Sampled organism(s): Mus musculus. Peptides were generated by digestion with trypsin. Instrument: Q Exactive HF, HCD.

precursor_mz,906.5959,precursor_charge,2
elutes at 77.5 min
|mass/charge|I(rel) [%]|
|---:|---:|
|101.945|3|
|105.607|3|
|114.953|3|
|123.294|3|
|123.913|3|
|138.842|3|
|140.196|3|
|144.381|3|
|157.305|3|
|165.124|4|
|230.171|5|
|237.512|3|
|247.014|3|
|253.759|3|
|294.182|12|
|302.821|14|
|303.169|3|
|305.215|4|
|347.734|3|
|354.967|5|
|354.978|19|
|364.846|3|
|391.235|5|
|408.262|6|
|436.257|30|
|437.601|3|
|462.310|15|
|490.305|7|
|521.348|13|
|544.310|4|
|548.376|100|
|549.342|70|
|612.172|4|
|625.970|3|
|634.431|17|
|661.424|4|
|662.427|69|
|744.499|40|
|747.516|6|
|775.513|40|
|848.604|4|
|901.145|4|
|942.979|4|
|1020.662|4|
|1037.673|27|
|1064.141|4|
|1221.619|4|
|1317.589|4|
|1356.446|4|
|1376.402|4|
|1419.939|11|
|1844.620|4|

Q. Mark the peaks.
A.
548.376: y2
744.499: y4
1037.673: y7
436.257: b1
549.342: b2
662.427: b3
775.513: b4
408.262: a1
521.348: a2
634.431: a3
747.516: a4
294.182: int. PPV
391.235: int. PPVP
490.305: int. PPVPV
305.215: intact tag

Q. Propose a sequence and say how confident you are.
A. {"[TMTpro]-MLILPPVPVPK[TMTpro]": "firm"}